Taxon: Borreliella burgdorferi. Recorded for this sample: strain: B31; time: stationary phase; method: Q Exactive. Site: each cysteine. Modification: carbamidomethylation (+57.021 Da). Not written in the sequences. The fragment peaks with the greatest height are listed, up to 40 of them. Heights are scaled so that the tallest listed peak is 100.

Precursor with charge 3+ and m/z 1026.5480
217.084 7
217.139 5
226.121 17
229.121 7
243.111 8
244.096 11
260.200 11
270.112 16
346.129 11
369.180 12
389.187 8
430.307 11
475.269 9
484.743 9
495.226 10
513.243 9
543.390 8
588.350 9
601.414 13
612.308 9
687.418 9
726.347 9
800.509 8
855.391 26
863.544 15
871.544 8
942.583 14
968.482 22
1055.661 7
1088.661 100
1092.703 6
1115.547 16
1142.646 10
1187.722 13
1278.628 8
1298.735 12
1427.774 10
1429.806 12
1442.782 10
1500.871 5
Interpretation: no peptide assigned
Neutral mass: 3076.622 Da